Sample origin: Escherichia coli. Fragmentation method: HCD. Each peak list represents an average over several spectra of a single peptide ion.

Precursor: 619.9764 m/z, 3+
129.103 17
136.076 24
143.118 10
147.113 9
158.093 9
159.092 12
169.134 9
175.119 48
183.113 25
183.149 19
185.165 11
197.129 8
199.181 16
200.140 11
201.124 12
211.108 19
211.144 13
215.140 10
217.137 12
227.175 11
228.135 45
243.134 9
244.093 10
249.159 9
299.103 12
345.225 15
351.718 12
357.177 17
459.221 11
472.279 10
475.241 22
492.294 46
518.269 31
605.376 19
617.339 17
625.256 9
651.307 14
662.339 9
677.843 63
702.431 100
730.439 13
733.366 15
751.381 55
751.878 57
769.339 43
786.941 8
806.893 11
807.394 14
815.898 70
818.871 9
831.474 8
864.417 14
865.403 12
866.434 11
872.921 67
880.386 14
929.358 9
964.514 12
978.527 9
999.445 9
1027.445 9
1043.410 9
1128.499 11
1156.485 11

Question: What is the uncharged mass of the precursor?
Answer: 1856.907 Da. Working: subtract the proton mass 1.00728 from the m/z, then multiply by 3.

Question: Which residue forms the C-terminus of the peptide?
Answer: Arginine [R].

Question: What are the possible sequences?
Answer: LNEFPEQFEPLFGLR + a sodium ion in place of a proton (+21.982 Da) (site open) 99%

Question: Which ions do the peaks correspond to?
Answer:
y1+ 175.12
y3+ 345.23
y4+ 492.29
y5+ 605.38
y6+ 702.43
y6++ 351.72
y7+ 831.47
y11++ 677.84
y12++ 751.38
y13++ 815.90
y14++ 872.92
b2+ 228.14
b3+ 357.18
b7+ 880.39
b8+ 1027.45
b9+ 1156.49
y1-NH3+ 158.09
y13-H2O++ 806.89
b2-NH3+ 211.11
a2+ 200.14
a8+ 999.45
a9+ 1128.50
int PL-CO 183.15
int PL 211.14
int NE 244.09
y12++ isotope 751.88
y13-H2O++ isotope 807.39

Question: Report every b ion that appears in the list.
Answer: b2, b3, b7, b8 and b9.

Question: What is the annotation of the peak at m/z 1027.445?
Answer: The annotation at m/z 1027.445 is b8+, which stands for the first 8 residues (LNEFPEQF), charge 1+.

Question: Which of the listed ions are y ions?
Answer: y1, y3, y4, y5, y6, y7, y11, y12, y13 and y14.